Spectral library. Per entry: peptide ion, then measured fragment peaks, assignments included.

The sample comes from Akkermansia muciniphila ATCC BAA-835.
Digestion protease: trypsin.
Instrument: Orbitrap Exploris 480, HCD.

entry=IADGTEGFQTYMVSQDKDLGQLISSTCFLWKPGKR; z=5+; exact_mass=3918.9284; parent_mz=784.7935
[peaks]
| 101.071 | 9.4 | <Q immonium>;
| 104.053 | 11.7 | <M immonium>;
| 120.081 | 15.3 | <F immonium>;
| 129.102 | 12.1 |;
| 136.076 | 33.5 | <Y immonium>;
| 157.133 | 13.3 | <a2>;
| 175.119 | 10.4 | <y1>;
| 185.128 | 12.4 | <b2>;
| 186.088 | 3.5 | <int GQ>;
| 199.181 | 5.2 |;
| 201.123 | 5.0 | <int IS>;
| 272.173 | 8.1 |;
| 300.156 | 4.7 | <b3>;
| 457.289 | 28.3 | <y4>;
| 501.730 | 8.8 |;
| 510.736 | 4.4 |;
| 516.309 | 4.4 | <y8^2+>;
| 569.261 | 4.3 | <b6-H2O>;
| 582.988 | 3.5 |;
| 583.254 | 7.3 |;
| 585.386 | 13.8 | <y5>;
| 587.274 | 4.0 | <b6>;
| 618.342 | 8.7 | <y10^2+>;
| 644.284 | 6.4 | <b7>;
| 657.317 | 5.2 |;
| 661.855 | 23.6 | <y11^2+>;
| 687.349 | 4.9 |;
| 705.371 | 100.0 | <y12^2+>;
| 744.368 | 4.1 |;
| 748.613 | 3.4 |;
| 748.815 | 7.0 |;
| 749.000 | 7.4 |;
| 758.452 | 4.2 |;
| 761.385 | 3.8 |;
| 761.915 | 53.3 | <y13^2+>;
| 765.085 | 4.6 |;
| 771.465 | 20.9 | <y6>;
| 778.901 | 3.8 |;
| 786.397 | 3.4 |;
| 791.354 | 5.7 | <b8>;
| 801.419 | 3.6 |;
| 805.382 | 6.7 |;
| 807.762 | 5.0 |;
| 818.458 | 24.2 | <y14^2+>;
| 830.431 | 4.2 |;
| 831.105 | 7.0 |;
| 836.450 | 25.6 | <y22^3+>;
| 843.454 | 3.6 |;
| 860.447 | 3.8 |;
| 863.802 | 3.8 |;
| 869.466 | 21.1 | <y23^3+>;
| 872.399 | 9.1 |;
| 873.420 | 5.9 |;
| 874.447 | 3.6 |;
| 882.477 | 3.5 | <y15^2+>;
| 884.555 | 6.8 | <y7>;
| 907.462 | 4.3 |;
| 907.808 | 3.5 |;
| 910.996 | 9.2 | <y16^2+>;
| 912.470 | 3.4 |;
| 913.146 | 20.6 | <y24^3+>;
| 914.172 | 8.9 |;
| 919.412 | 6.7 | <b9>;
| 920.449 | 4.3 |;
| 936.014 | 3.5 |;
| 953.471 | 4.1 |;
| 962.171 | 3.9 |;
| 967.510 | 11.8 | <y25^3+>;
| 967.825 | 11.8 |;
| 968.186 | 12.5 |;
| 971.486 | 5.8 |;
| 985.482 | 5.9 |;
| 993.946 | 5.6 | <b18^2+>;
| 1001.191 | 8.2 | <y26^3+>;
| 1001.525 | 17.1 | <y26^3+ iso1>;
| 1001.832 | 13.1 |;
| 1002.447 | 14.7 | <b10-H2O>;
| 1020.468 | 13.1 | <b10>;
| 1025.059 | 5.1 | <y18^2+>;
| 1025.546 | 3.6 |;
| 1031.620 | 4.0 | <y8>;
| 1038.198 | 3.7 |;
| 1042.488 | 3.5 |;
| 1044.206 | 5.6 |;
| 1050.499 | 4.7 | <b19^2+>;
| 1084.532 | 3.4 |;
| 1087.527 | 4.0 |;
| 1102.520 | 4.4 |;
| 1112.565 | 4.8 |;
| 1134.025 | 3.9 | <b21-H2O^2+>;
| 1134.588 | 7.3 |;
| 1143.026 | 6.5 | <b21^2+>;
| 1146.614 | 4.8 | <y20^2+>;
| 1165.502 | 6.6 | <b11-H2O>;
| 1183.529 | 9.6 | <b11>;
| 1235.655 | 3.5 | <y10>;
| 1254.660 | 4.3 |;
| 1297.660 | 5.4 |;
| 1314.574 | 4.6 | <b12>;
| 1409.753 | 6.1 | <y12>
END
How sure: 99%

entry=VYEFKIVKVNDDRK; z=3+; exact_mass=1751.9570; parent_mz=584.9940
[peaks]
| 102.055 | 6.3 | <E immonium>;
| 104.053 | 3.9 |;
| 110.071 | 13.7 |;
| 120.081 | 8.3 | <F immonium>;
| 129.102 | 99.1 | <y1-H2O>;
| 136.075 | 87.3 | <Y immonium>;
| 141.102 | 10.6 |;
| 147.112 | 7.2 | <y1>;
| 171.114 | 4.3 |;
| 173.092 | 6.5 |;
| 175.119 | 16.3 |;
| 199.108 | 3.9 |;
| 235.144 | 100.0 | <a2>;
| 249.124 | 7.1 |;
| 263.139 | 40.6 | <b2>;
| 265.118 | 7.5 | <int YE-CO>;
| 272.176 | 6.2 |;
| 276.171 | 18.4 | <int FK>;
| 290.146 | 6.3 |;
| 293.113 | 17.9 | <int YE>;
| 300.168 | 4.5 |;
| 303.213 | 14.9 | <y2>;
| 373.692 | 9.5 | <y6^2+>;
| 389.256 | 4.1 | <int FKI>;
| 392.183 | 15.2 | <b3>;
| 398.187 | 3.8 |;
| 405.212 | 5.1 | <int EFK>;
| 418.241 | 32.6 | <y3>;
| 432.585 | 4.3 |;
| 437.742 | 9.8 | <y7^2+>;
| 454.603 | 5.3 | <y11^3+>;
| 464.301 | 8.2 |;
| 471.778 | 24.0 |;
| 486.265 | 6.7 |;
| 487.275 | 8.3 | <y8^2+>;
| 491.612 | 13.8 |;
| 497.616 | 5.8 | <y12^3+>;
| 500.286 | 7.2 |;
| 509.271 | 5.6 |;
| 515.779 | 4.2 |;
| 518.297 | 13.8 | <int EFKI>;
| 519.295 | 24.0 |;
| 533.270 | 6.8 | <y4>;
| 542.296 | 9.1 |;
| 543.817 | 22.5 | <y9^2+>;
| 546.297 | 6.6 |;
| 551.970 | 37.7 | <y13^3+>;
| 556.302 | 4.4 |;
| 567.265 | 5.0 |;
| 576.778 | 6.7 |;
| 579.311 | 5.8 | <prec-NH3^3+>;
| 580.301 | 6.2 |;
| 599.353 | 5.4 | <y10-NH3^2+>;
| 600.351 | 5.5 |;
| 607.864 | 33.9 | <y10^2+>;
| 612.299 | 5.7 |;
| 616.418 | 4.0 |;
| 617.357 | 17.0 |;
| 618.287 | 5.5 |;
| 630.287 | 4.4 | <y5-NH3>;
| 645.821 | 4.6 |;
| 647.311 | 41.3 | <y5>;
| 664.357 | 4.6 |;
| 668.361 | 4.3 |;
| 672.878 | 12.5 |;
| 681.396 | 56.2 | <y11^2+>;
| 719.823 | 8.5 |;
| 720.334 | 4.3 |;
| 727.444 | 4.8 |;
| 728.434 | 37.2 |;
| 728.926 | 12.9 |;
| 731.341 | 7.2 |;
| 736.916 | 25.5 | <y12-H2O^2+>;
| 737.414 | 27.2 | <y12-H2O^2+ iso1>;
| 745.919 | 86.6 | <y12^2+>;
| 746.405 | 94.6 |;
| 747.388 | 18.0 |;
| 748.383 | 4.2 |;
| 763.401 | 10.0 | <b6-NH3>;
| 778.435 | 20.0 |;
| 780.427 | 15.3 | <b6>;
| 789.405 | 5.0 |;
| 795.401 | 10.2 |;
| 818.447 | 6.9 | <y13-H2O^2+>;
| 818.939 | 9.3 | <y13-NH3^2+>;
| 821.476 | 11.4 |;
| 827.450 | 73.7 | <y13^2+>;
| 844.521 | 4.5 |;
| 845.436 | 7.3 |;
| 859.399 | 6.9 |;
| 874.472 | 41.8 | <y7>;
| 879.496 | 4.9 | <b7>;
| 898.457 | 4.4 |;
| 912.548 | 13.8 |;
| 923.500 | 4.3 |;
| 927.581 | 5.6 |;
| 972.482 | 11.0 |;
| 973.541 | 40.7 | <y8>;
| 1073.534 | 11.8 |;
| 1086.622 | 26.7 | <y9>
END
How sure: 99%

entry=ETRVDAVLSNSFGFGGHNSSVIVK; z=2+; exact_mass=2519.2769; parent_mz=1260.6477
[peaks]
| 110.071 | 2.6 | <H immonium>;
| 126.511 | 2.8 |;
| 139.132 | 3.4 |;
| 139.188 | 2.8 |;
| 140.062 | 3.3 |;
| 140.078 | 8.3 |;
| 140.118 | 8.5 |;
| 140.133 | 22.2 |;
| 140.173 | 4.3 |;
| 140.189 | 11.7 |;
| 147.112 | 2.9 | <y1>;
| 246.180 | 3.4 | <y2>;
| 359.266 | 9.7 | <y3>;
| 370.171 | 2.3 | <b3-NH3>;
| 387.197 | 2.5 | <b3>;
| 458.338 | 4.8 | <y4>;
| 486.269 | 2.8 | <b4>;
| 545.367 | 5.5 | <y5>;
| 601.293 | 33.6 | <b5>;
| 632.398 | 7.9 | <y6>;
| 672.332 | 4.7 | <b6>;
| 746.442 | 9.6 | <y7>;
| 771.399 | 12.4 | <b7>;
| 817.406 | 5.5 |;
| 873.927 | 2.2 |;
| 883.497 | 4.4 | <y8>;
| 884.484 | 16.5 | <b8>;
| 887.929 | 5.8 | <b17^2+>;
| 940.529 | 3.0 | <y9>;
| 944.949 | 7.7 | <b18^2+>;
| 971.515 | 4.8 | <b9>;
| 979.473 | 2.7 | <b19-H2O^2+>;
| 979.960 | 2.1 | <b19-NH3^2+>;
| 988.467 | 7.7 | <b19^2+>;
| 997.541 | 7.4 | <y10>;
| 1010.016 | 6.4 |;
| 1013.959 | 2.9 |;
| 1014.470 | 5.7 |;
| 1017.499 | 2.7 |;
| 1017.985 | 4.7 |;
| 1022.981 | 14.6 | <b20-H2O^2+>;
| 1031.987 | 12.8 | <b20^2+>;
| 1032.481 | 20.8 | <b20^2+ iso1>;
| 1058.517 | 4.4 |;
| 1059.496 | 3.5 |;
| 1063.521 | 3.6 |;
| 1064.004 | 8.0 |;
| 1067.526 | 10.8 |;
| 1068.498 | 4.4 |;
| 1072.522 | 21.8 | <b21-H2O^2+>;
| 1073.012 | 37.5 | <b21-NH3^2+>;
| 1081.526 | 28.0 | <b21^2+>;
| 1082.016 | 45.9 |;
| 1082.501 | 19.8 |;
| 1085.559 | 8.7 | <b10>;
| 1115.567 | 3.6 |;
| 1120.545 | 3.0 |;
| 1123.571 | 2.1 |;
| 1124.062 | 7.3 |;
| 1125.045 | 3.6 |;
| 1129.062 | 7.6 | <b22-H2O^2+>;
| 1129.550 | 15.4 | <b22-NH3^2+>;
| 1138.066 | 44.0 | <b22^2+>;
| 1138.558 | 84.6 | <b22^2+ iso1>;
| 1144.608 | 2.8 | <y11>;
| 1145.604 | 3.1 | <y22^2+>;
| 1172.586 | 5.3 | <b11>;
| 1173.591 | 5.9 | <b11 iso1>;
| 1178.586 | 4.9 | <b23-H2O^2+>;
| 1179.084 | 11.4 | <b23-NH3^2+>;
| 1187.591 | 34.0 | <b23^2+>;
| 1188.093 | 64.0 | <b23^2+ iso1>;
| 1196.124 | 9.0 | <y23^2+>;
| 1196.620 | 23.9 | <y23^2+ iso1>;
| 1201.626 | 6.1 | <y12>;
| 1239.146 | 2.4 |;
| 1239.628 | 3.0 |;
| 1240.101 | 2.5 |;
| 1242.656 | 3.7 |;
| 1243.133 | 10.0 |;
| 1244.112 | 5.5 |;
| 1246.159 | 2.7 |;
| 1251.641 | 37.7 | <prec-H2O^2+>;
| 1252.139 | 100.0 | <prec-NH3^2+>;
| 1253.590 | 6.2 |;
| 1262.457 | 2.9 |;
| 1319.660 | 8.3 | <b12>;
| 1348.700 | 3.3 | <y13>;
| 1376.698 | 3.4 | <b13>;
| 1377.676 | 3.1 |;
| 1435.730 | 2.8 | <y14>;
| 1523.739 | 5.2 | <b14>;
| 1580.798 | 2.7 |;
| 1636.809 | 2.2 | <y16>;
| 1637.797 | 6.1 | <b16>;
| 1749.887 | 2.4 | <y17>;
| 1774.854 | 2.8 | <b17>;
| 1775.833 | 3.2 |;
| 1919.989 | 3.2 | <y19>;
| 1920.992 | 5.5 | <y19 iso1>
END
How sure: 99%

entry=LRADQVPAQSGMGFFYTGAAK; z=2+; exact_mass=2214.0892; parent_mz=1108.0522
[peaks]
| 120.080 | 10.7 | <F immonium>;
| 123.109 | 7.2 |;
| 123.122 | 16.1 |;
| 123.165 | 15.0 |;
| 123.177 | 32.4 |;
| 123.220 | 5.1 |;
| 123.233 | 12.4 |;
| 129.102 | 12.8 | <y1-H2O>;
| 130.086 | 6.5 | <y1-NH3>;
| 136.076 | 4.9 | <Y immonium>;
| 147.113 | 17.5 | <y1>;
| 200.139 | 5.0 | <y2-H2O>;
| 218.150 | 25.7 | <y2>;
| 230.115 | 4.1 | <int TGA>;
| 253.166 | 5.2 | <b2-NH3>;
| 270.194 | 4.2 | <b2>;
| 289.187 | 14.1 | <y3>;
| 294.181 | 4.6 |;
| 297.155 | 6.4 | <int PAQ>;
| 301.153 | 3.1 | <int TGAA>;
| 312.191 | 5.7 |;
| 346.208 | 34.9 | <y4>;
| 411.260 | 10.8 |;
| 447.256 | 38.3 | <y5>;
| 456.256 | 54.0 | <b4>;
| 482.297 | 11.4 |;
| 502.255 | 3.4 |;
| 508.245 | 5.3 |;
| 567.289 | 3.5 | <b5-NH3>;
| 583.317 | 3.7 |;
| 584.314 | 19.4 | <b5>;
| 607.319 | 3.4 |;
| 610.319 | 29.1 | <y6>;
| 611.336 | 20.7 |;
| 655.389 | 27.0 | <a6>;
| 656.338 | 7.8 |;
| 656.830 | 6.3 |;
| 666.358 | 5.2 | <b6-NH3>;
| 683.383 | 100.0 | <b6>;
| 715.865 | 4.6 |;
| 729.863 | 9.6 | <b14^2+>;
| 730.361 | 11.4 | <b14^2+ iso1>;
| 757.389 | 18.0 | <y7>;
| 780.440 | 3.2 | <b7>;
| 789.399 | 3.5 |;
| 803.395 | 9.0 | <b15^2+>;
| 803.899 | 9.7 | <b15^2+ iso1>;
| 813.408 | 3.6 |;
| 823.474 | 3.4 | <a8>;
| 851.474 | 12.5 | <b8>;
| 884.927 | 5.7 | <b16^2+>;
| 885.427 | 7.9 | <b16^2+ iso1>;
| 904.455 | 6.2 | <y8>;
| 923.416 | 4.3 |;
| 935.459 | 4.0 | <b17^2+>;
| 935.948 | 5.4 |;
| 954.964 | 3.4 | <b18-H2O^2+>;
| 955.465 | 4.5 | <b18-H2O^2+ iso1>;
| 961.472 | 14.8 | <y9>;
| 963.977 | 4.4 |;
| 964.463 | 7.2 | <y19-H2O^2+>;
| 979.533 | 22.5 | <b9>;
| 999.489 | 5.3 | <b19^2+>;
| 999.980 | 10.5 |;
| 1035.012 | 4.0 | <b20^2+>;
| 1035.495 | 8.5 |;
| 1051.529 | 3.6 |;
| 1066.558 | 10.5 | <b10>;
| 1086.043 | 3.3 |;
| 1086.523 | 6.8 |;
| 1090.536 | 11.3 |;
| 1092.545 | 3.2 |;
| 1099.060 | 18.3 | <prec-H2O^2+>;
| 1099.546 | 40.0 | <prec-NH3^2+>;
| 1123.585 | 7.5 | <b11>;
| 1124.605 | 3.6 |;
| 1149.538 | 8.9 | <y11>;
| 1226.633 | 3.9 | <a12>;
| 1236.575 | 13.5 | <y12>;
| 1254.626 | 17.2 | <b12>;
| 1311.641 | 10.8 | <b13>;
| 1315.595 | 3.6 |;
| 1430.719 | 5.7 | <a14>;
| 1458.713 | 14.5 | <b14>;
| 1492.705 | 25.8 |;
| 1532.718 | 33.9 | <y15>;
| 1577.813 | 5.5 |;
| 1605.785 | 16.4 | <b15>;
| 1607.813 | 4.1 |;
| 1740.903 | 4.4 |;
| 1741.871 | 4.8 |;
| 1742.845 | 3.8 |;
| 1759.874 | 7.1 |;
| 1760.840 | 8.4 |;
| 1768.852 | 8.6 | <b16>;
| 1769.842 | 12.0 | <b16 iso1>;
| 1770.886 | 3.3 |;
| 1869.929 | 3.5 |;
| 1870.923 | 5.3 |;
| 1997.981 | 3.6 |
END
How sure: 99%